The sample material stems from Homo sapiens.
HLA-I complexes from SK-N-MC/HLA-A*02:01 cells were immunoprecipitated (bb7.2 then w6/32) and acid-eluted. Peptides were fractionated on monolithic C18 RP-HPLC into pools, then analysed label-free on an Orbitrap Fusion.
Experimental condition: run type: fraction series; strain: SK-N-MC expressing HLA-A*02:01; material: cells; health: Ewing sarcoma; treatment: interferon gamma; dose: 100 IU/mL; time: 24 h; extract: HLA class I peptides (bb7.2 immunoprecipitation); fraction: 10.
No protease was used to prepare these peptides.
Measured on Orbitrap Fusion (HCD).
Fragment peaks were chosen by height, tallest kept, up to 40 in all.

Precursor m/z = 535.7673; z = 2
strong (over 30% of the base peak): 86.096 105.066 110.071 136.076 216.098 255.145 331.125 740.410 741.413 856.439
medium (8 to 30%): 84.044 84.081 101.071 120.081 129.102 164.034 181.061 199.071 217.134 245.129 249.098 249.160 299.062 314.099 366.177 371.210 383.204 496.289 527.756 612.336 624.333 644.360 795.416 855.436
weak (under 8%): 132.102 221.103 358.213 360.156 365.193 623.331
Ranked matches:
1) SQDPFLQHV [very strong, 99%]
Mass error: +0.7 ppm; Share of listed intensity explained: 49%; Source protein: U3 small nucleolar RNA-associated protein 25 homolog (UTP25, Q68CQ4); Residues the ladder does not order: S1-Q2, P4-F5, H8-V9
What each peak is:
- 84.04: imm(Q-NH3)
- 86.10: imm(L/I)
- 101.07: imm(Q)
- 110.07: imm(H)
- 120.08: imm(F)
- 199.07: b2-NH3+
- 216.10: b2+
- 217.13: PF-CO internal
- 245.13: PF internal
- 255.15: y2+
- 314.10: b3-NH3+
- 331.13: b3+
- 358.21: PFL internal
- 360.16: DPF internal
- 365.19: y3-H2O+
- 366.18: y3-NH3+
- 383.20: y3+
- 496.29: y4+
- 623.33: PFLQH internal
- 740.41: y6+
- 855.44: y7+